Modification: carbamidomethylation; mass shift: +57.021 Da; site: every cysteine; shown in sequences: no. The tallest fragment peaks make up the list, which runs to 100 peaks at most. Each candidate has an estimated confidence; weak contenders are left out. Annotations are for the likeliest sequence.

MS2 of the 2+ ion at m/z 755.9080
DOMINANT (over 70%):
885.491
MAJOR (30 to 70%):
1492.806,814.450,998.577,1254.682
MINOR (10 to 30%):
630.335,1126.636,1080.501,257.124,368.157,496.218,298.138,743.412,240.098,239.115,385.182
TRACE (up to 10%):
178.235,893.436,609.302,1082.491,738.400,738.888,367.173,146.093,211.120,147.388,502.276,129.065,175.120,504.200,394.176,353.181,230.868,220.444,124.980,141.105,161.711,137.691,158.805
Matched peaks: 175.120 y1 | 502.276 y5 | 630.335 y6 | 743.412 y7 | 814.450 y8 | 885.491 y9 | 998.577 y10 | 1126.636 y11 | 1254.682 y12 | 257.124 b2 | 385.182 b3 | 239.115 b2-H2O | 240.098 b2-NH3 | 367.173 b3-H2O | 368.157 b3-NH3 | 496.218 b4-NH3 | 609.302 b5-NH3
Peptide call: QQQQLAAIQAANAR
Probability correct: 99%
PTMs: none | Formula: C62H107N23O21 | Calculated monoisotopic mass: 1509.8012 Da | Error: +0.2 ppm | Matched intensity: 70% | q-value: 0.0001 | Order not fixed by the main ion series: A10-A13

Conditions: The study covers Spodoptera frugiperda and Trichoplusia ni. Sample conditions: strain: High Five; material: cells; extract: tryptic peptides, high pH reversed-phase prefractionated; method: MaxQuant Andromeda peak list, HCD FTMS. The protease used was trypsin. Processing: isotope clusters collapsed and converted to charge 1; other peaks left as measured.